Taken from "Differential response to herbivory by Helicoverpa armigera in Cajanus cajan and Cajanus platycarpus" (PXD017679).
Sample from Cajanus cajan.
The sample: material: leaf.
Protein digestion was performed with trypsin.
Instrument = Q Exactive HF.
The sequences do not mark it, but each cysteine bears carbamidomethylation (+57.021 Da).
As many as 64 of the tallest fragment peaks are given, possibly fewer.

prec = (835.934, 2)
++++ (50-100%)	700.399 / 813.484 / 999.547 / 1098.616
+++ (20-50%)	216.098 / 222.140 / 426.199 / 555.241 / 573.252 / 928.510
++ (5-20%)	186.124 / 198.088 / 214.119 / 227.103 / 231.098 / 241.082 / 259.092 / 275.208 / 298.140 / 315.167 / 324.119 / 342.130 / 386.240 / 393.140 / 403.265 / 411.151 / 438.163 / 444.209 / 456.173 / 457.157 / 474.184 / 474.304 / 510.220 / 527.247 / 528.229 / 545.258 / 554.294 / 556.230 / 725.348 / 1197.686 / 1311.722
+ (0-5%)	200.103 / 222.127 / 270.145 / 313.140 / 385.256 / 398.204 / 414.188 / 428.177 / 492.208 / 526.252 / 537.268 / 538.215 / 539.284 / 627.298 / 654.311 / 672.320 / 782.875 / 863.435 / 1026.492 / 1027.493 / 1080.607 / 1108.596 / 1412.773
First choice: EETNVVADLPEAQKK
Confidence: 0.99
Elemental formula: C71H119N19O27
Explained intensity: 83%
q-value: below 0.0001
Source protein: Patellin-3 (KK1_022437, A0A151TP77)
Position in protein: 59-73
Organism: Cajanus cajan
Order taken from the database: P10-E11
Assignments: 186.124 = NV-CO internal, 198.088 = TN-H2O internal, 200.103 = AQ internal, 214.119 = NV internal, 216.098 = TN internal, 227.103 = PE internal, 231.098 = a2, 241.082 = b2-H2O, 259.092 = b2, 275.208 = y2, 298.140 = PEA internal, 315.167 = TNV internal, 342.130 = b3-H2O, 385.256 = y3-H2O, 386.240 = y3-NH3, 403.265 = y3, 426.199 = PEAQ internal, 444.209 = ETNV internal, 456.173 = b4-H2O, 457.157 = b4-NH3, 474.184 = b4, 474.304 = y4, 545.258 = a5, 554.294 = PEAQK internal, 555.241 = b5-H2O, 556.230 = b5-NH3, 573.252 = b5, 654.311 = b6-H2O, 672.320 = b6, 700.399 = y6, 725.348 = b7-H2O, 813.484 = y7, 928.510 = y8, 999.547 = y9, 1080.607 = y10-H2O, 1098.616 = y10, 1197.686 = y11, 1311.722 = y12, 1412.773 = y13